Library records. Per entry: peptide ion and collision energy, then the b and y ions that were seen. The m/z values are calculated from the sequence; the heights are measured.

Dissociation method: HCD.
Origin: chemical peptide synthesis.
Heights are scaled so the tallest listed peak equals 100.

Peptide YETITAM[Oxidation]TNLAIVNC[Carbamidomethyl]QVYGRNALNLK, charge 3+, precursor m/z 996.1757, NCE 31
  147.11 | 11 y_1
  260.20 | 12 y_2
  293.11 | 100 b_2
  374.24 | 21 y_3
  394.16 | 89 b_3
  487.32 | 6 y_4
  507.24 | 4 b_4
  558.36 | 5 y_5
  608.29 | 8 b_5
  672.40 | 4 y_6
  718.38 | 4 y_12++
  775.40 | 14 y_13++
  824.93 | 22 y_14++
  881.48 | 23 y_15++
  885.53 | 18 y_8
  916.99 | 42 y_16++
  973.54 | 21 y_17++
  1030.56 | 29 y_18++
  1048.59 | 15 y_9
  1081.08 | 42 y_19++
  1147.66 | 8 y_10
  1154.60 | 26 y_20++
  1190.12 | 26 y_21++
  1240.64 | 50 y_22++
  1297.18 | 8 y_23++
  1347.71 | 5 y_24++
  1435.75 | 8 y_12
  1437.73 | 5 b_13
  1549.79 | 23 y_13
  1648.86 | 20 y_14
  1761.94 | 10 y_15
  1832.98 | 10 y_16

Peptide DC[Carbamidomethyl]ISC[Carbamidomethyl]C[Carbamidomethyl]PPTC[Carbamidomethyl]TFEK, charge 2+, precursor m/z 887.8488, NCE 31
  147.11 | 2 y_1
  276.06 | 50 b_2
  276.16 | 2 y_2
  389.15 | 13 b_3
  423.22 | 4 y_3
  476.18 | 11 b_4
  490.23 | 1 y_8++
  524.27 | 5 y_4
  636.21 | 1 b_5
  684.30 | 7 y_5
  785.35 | 1 y_6
  796.24 | 1 b_6
  882.40 | 13 y_7
  979.46 | 100 y_8
  1139.49 | 20 y_9
  1299.52 | 10 y_10
  1386.55 | 23 y_11
  1499.63 | 5 y_12

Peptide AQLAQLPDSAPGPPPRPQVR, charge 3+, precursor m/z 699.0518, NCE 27
  175.12 | 1 y_1
  200.10 | 15 b_2
  313.19 | 15 b_3
  384.22 | 4 b_4
  512.28 | 3 b_5
  550.82 | 3 y_10++
  586.34 | 1 y_11++
  625.37 | 5 b_6
  629.85 | 17 y_12++
  687.37 | 3 y_13++
  735.89 | 100 y_14++
  792.44 | 26 y_15++
  847.45 | 3 b_17++
  856.47 | 24 y_16++
  891.98 | 32 y_17++
  948.53 | 26 y_18++